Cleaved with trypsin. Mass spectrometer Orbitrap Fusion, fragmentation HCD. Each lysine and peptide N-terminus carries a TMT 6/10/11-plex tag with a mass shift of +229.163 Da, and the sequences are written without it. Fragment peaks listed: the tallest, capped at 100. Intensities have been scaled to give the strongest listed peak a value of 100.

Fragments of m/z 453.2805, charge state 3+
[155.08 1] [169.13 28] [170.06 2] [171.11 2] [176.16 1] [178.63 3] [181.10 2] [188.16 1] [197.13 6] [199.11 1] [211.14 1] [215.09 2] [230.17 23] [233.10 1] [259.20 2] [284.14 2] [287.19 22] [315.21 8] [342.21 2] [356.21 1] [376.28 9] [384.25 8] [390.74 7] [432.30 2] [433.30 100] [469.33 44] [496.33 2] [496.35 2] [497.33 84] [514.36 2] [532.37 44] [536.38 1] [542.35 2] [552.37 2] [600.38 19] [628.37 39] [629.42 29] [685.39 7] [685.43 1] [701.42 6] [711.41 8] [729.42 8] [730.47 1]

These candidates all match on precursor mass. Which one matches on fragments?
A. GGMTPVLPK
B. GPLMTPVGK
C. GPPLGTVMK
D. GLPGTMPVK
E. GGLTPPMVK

B fits best.

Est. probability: 0.99
Interpreted peaks: internal-PV-CO 169.13 | internal-TP-CO 171.11 | internal-TP-H2O 181.10 | internal-PV 197.13 | internal-TP 199.11 | internal-PL 211.14 | internal-MT-H2O 215.09 | tag ion 230.17 | internal-MT 233.10 | a1 259.20 | b1 287.19 | y4 2+ 315.21 | y1 376.28 | b2 384.25 | y2 433.30 | a3 469.33 | b3 497.33 | y3-H2O 514.36 | y3 532.37 | a4 600.38 | b4 628.37 | y4 629.42 | a5 701.42 | b5-H2O 711.41 | b5 729.42 | y5 730.47